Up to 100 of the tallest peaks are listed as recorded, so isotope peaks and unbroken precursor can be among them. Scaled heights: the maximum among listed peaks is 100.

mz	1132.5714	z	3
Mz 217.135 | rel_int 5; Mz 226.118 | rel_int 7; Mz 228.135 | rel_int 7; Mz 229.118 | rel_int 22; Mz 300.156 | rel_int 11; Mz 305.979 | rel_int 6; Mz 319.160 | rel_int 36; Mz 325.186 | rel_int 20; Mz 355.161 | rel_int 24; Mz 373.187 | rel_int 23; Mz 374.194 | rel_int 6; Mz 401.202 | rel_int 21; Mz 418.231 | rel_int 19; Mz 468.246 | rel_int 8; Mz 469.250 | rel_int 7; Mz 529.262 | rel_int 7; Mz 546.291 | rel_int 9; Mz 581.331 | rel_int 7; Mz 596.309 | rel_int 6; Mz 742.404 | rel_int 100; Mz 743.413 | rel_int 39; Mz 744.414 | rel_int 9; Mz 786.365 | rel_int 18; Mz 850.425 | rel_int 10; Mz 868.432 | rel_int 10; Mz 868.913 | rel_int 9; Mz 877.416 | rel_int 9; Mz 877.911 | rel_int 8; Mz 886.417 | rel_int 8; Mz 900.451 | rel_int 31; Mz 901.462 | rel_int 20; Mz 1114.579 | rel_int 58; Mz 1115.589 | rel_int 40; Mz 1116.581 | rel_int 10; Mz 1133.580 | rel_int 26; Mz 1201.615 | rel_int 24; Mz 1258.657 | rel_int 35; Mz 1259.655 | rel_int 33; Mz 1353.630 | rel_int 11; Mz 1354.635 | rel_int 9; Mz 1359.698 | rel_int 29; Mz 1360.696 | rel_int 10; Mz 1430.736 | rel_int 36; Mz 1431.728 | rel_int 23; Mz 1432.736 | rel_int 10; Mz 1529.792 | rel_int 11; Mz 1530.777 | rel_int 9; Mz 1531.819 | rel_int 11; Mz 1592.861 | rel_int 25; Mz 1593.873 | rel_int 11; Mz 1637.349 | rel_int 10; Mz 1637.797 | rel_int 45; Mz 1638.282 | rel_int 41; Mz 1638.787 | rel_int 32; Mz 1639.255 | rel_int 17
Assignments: 319.160 (y3); 418.231 (y4); 546.291 (y5); 742.404 (y7); 1114.579 (y10); 1201.615 (y11); 1258.657 (y12); 1359.698 (y13); 1430.736 (y14); 1529.792 (y15); 229.118 (b2); 300.156 (b3); 401.202 (b4); 868.432 (b8); 529.262 (y5-NH3); 850.425 (b8-H2O); 226.118 (int. PQ); 228.135 (int. LN); 325.186 (int. QPV); 355.161 (int. PQE); 373.187 (int. PFQ); 468.246 (int. PQEI); 581.331 (int. PQEIL); 374.194 (int. PFQ+i); 743.413 (y7+i); 744.414 (y7+2i); 1115.589 (y10+i); 1259.655 (y12+i); 1360.696 (y13+i); 1431.728 (y14+i); 1432.736 (y14+2i)
Candidate: VEATPQEILNWTDGQALVATGSPFQPVQVGDK
P(correct): 0.90
Calculated monoisotopic mass: 3394.7045 Da
Protein's organism: Pseudomonas aeruginosa
Precursor neutral mass: 3394.692 Da
Residues the ladder does not order: V1-E2, P5-I8, L9-L17, P23-Q25, P26-V27, G30-K32

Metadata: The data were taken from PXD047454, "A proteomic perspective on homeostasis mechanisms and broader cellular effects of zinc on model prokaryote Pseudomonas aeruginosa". Origin (species): Pseudomonas aeruginosa PAO1. Proteomic study of how zinc availability affects Pseudomonas aeruginosa, comparing cultures grown in M9 minimal medium with or without 14.2 µM added Zn2+. Strain MPAO1 and a cntM knockout unable to make the zinc-complexing metabolite pseudopaline were used, with biological triplicates analysed by both DDA and DIA. Recorded for this sample: material: cells; medium: M9 minimal medium; time: 16 h (mid-log phase). Proteolysis was carried out with trypsin. MS/MS acquired on Q Exactive.